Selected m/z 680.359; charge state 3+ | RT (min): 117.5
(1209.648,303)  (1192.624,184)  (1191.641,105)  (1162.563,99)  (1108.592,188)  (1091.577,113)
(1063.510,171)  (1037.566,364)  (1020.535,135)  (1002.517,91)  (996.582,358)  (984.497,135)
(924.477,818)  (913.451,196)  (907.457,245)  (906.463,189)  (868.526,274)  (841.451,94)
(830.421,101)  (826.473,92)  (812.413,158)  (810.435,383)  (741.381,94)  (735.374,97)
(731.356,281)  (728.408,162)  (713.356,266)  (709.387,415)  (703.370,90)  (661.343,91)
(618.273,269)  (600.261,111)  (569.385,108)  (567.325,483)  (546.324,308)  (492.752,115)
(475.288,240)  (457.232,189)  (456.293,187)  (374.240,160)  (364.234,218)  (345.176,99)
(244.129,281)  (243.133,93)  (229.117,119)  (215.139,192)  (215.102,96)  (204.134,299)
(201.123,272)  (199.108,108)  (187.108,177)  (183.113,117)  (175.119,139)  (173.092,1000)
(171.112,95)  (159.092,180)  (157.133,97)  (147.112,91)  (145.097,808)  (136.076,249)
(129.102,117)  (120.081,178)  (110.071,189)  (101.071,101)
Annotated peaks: 147.112: y(1), 204.134: y(2), 374.240: y(4), 475.288: y(5), 546.324: y(6), 709.387: y(7), 810.435: y(8), 924.477: y(9), 1037.566: y(10), 1108.592: y(11), 1209.648: y(12), 173.092: b(2), 244.129: b(3), 345.176: b(4), 618.273: b(7), 731.356: b(8), 830.421: b(9), 1002.517: b(11), 129.102: y(1)-18, 187.108: y(2)-17, 906.463: y(9)-18, 907.457: y(9)-17, 1020.535: y(10)-17, 1091.577: y(11)-17, 1191.641: y(12)-18, 1192.624: y(12)-17, 600.261: b(7)-18, 812.413: b(9)-18, 984.497: b(11)-18, 145.097: a(2), 171.112: GL internal, 183.113: VT-18 internal, 201.123: VT internal, 229.117: DI internal, 136.076: immonium Y
Best candidate: TAATSADIVTALNTYATGLGK
Confidence in the match: high, 99%
Chemical formula: C88H147N23O32 | Explained intensity: 65% | Backbone bonds with an ion: 16 of 20 | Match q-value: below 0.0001

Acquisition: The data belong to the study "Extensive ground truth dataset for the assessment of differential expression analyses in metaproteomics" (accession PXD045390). Protease: trypsin. Mass spectrometer: Orbitrap Exploris 480. Fragmentation method: HCD.